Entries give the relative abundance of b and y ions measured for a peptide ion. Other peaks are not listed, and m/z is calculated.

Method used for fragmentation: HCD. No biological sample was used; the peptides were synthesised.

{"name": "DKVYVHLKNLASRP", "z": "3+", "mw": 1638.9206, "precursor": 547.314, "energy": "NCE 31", "mz_values": [116.071, 244.129, 343.198, 359.204, 371.698, 393.235, 430.241, 449.777, 492.287, 518.307, 543.325, 567.841, 641.369, 649.372, 657.368, 698.907, 742.388, 762.936, 762.954, 785.463, 855.472, 898.547, 1035.606], "intensity_values": [0.052, 0.232, 0.150, 0.042, 0.047, 0.080, 0.150, 0.040, 0.049, 0.302, 0.143, 0.138, 0.119, 0.692, 0.365, 1.000, 0.038, 0.041, 0.041, 0.274, 0.038, 0.138, 0.063], "assignment": ["y1", "b2", "b3", "y3", "b6 2+", "y7 2+", "y4", "y8 2+", "b8 2+", "y9 2+", "y5", "y10 2+", "b11 2+", "y11 2+", "y6", "y12 2+", "b6", "b13 2+", "y13 2+", "y7", "b7", "y8", "y9"]}

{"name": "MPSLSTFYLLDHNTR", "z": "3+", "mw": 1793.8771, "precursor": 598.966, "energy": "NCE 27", "mz_values": [229.101, 264.138, 316.133, 321.651, 378.193, 390.210, 434.735, 516.249, 516.267, 527.268, 589.801, 640.325, 642.295, 683.841, 740.383, 755.379, 783.899, 832.426, 868.464, 927.428, 1031.527, 1040.512, 1178.595, 1279.643], "intensity_values": [0.084, 0.066, 0.052, 0.041, 0.051, 0.037, 0.056, 0.066, 0.066, 0.152, 0.066, 0.126, 0.218, 0.396, 0.232, 0.221, 0.684, 1.000, 0.146, 0.039, 0.114, 0.057, 0.049, 0.032], "assignment": ["b2", "y4 2+", "b3", "y5 2+", "y6 2+", "y3", "y7 2+", "b5", "y8 2+", "y4", "y9 2+", "y10 2+", "y5", "y11 2+", "y12 2+", "y6", "y13 2+", "y14 2+", "y7", "b8", "y8", "b9", "y9", "y10"]}

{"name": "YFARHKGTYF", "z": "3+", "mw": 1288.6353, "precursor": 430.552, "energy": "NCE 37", "mz_values": [166.086, 311.139, 329.150, 402.219, 430.730, 481.254, 490.259, 538.277, 563.793, 675.336, 803.431, 860.453, 961.500, 979.511], "intensity_values": [1.000, 0.088, 0.125, 0.056, 0.068, 0.122, 0.094, 0.176, 0.094, 0.114, 0.064, 0.055, 0.088, 0.050], "assignment": ["y1", "b2", "y2", "b6 2+", "b7 2+", "b8 2+", "y8 2+", "b4", "y9 2+", "b5", "b6", "b7", "b8", "y8"]}

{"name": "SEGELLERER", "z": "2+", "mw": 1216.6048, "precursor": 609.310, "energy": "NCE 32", "mz_values": [175.119, 217.082, 274.103, 304.162, 351.698, 403.146, 408.240, 460.263, 472.762, 501.272, 516.230, 565.794, 589.305, 629.314, 702.389, 758.357, 815.473, 914.458, 1001.537, 1043.500], "intensity_values": [0.376, 0.302, 0.141, 0.120, 0.043, 0.158, 0.327, 0.179, 0.040, 1.000, 0.050, 0.081, 0.044, 0.017, 0.075, 0.020, 0.044, 0.078, 0.068, 0.239], "assignment": ["y1", "b2", "b3", "y2", "y5 2+", "b4", "y6 2+", "y3", "y7 2+", "y8 2+", "b5", "y9 2+", "y4", "b6", "y5", "b7", "y6", "b8", "y8", "b9"]}

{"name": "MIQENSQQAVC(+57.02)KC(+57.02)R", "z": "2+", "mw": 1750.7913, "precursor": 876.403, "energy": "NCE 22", "mz_values": [175.119, 335.150, 373.190, 463.245, 502.233, 623.275, 625.790, 690.311, 722.344, 754.341, 793.381, 810.883, 831.367, 921.439, 959.425, 1030.462, 1049.498, 1129.531, 1136.530, 1250.573, 1379.615, 1577.687], "intensity_values": [0.119, 0.282, 0.260, 0.249, 0.138, 0.773, 0.199, 0.126, 0.242, 1.000, 0.292, 0.176, 0.236, 0.249, 0.173, 0.120, 0.247, 0.118, 0.292, 0.224, 0.243, 0.114], "assignment": ["y1", "y2", "b3", "y3", "b4", "y4", "y10 2+", "y11 2+", "y5", "y12 2+", "y6", "y13 2+", "b7", "y7", "b8", "b9", "y8", "b10", "y9", "y10", "y11", "b13"]}

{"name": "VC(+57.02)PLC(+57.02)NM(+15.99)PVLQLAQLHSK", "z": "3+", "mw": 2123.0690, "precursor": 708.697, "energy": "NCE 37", "mz_values": [147.113, 234.145, 260.106, 342.195, 371.204, 484.288, 612.346, 683.383, 744.317, 796.468, 884.466, 891.352, 924.526, 1037.610, 1233.731], "intensity_values": [0.388, 0.299, 1.000, 0.109, 0.526, 0.459, 0.302, 0.679, 0.132, 0.505, 0.086, 0.097, 0.275, 0.609, 0.668], "assignment": ["y1", "y2", "b2", "y6 2+", "y3", "y4", "y5", "y6", "b6", "y7", "y15 2+", "b7", "y8", "y9", "y11"]}

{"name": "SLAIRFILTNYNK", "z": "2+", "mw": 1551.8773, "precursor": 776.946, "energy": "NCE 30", "mz_values": [147.113, 261.156, 272.160, 424.219, 752.394, 914.582, 1015.630, 1129.673, 1292.736, 1406.779], "intensity_values": [0.533, 1.000, 0.420, 0.323, 0.636, 0.645, 0.453, 0.975, 0.910, 0.520], "assignment": ["y1", "y2", "b3", "y3", "y6", "b8", "b9", "b10", "b11", "b12"]}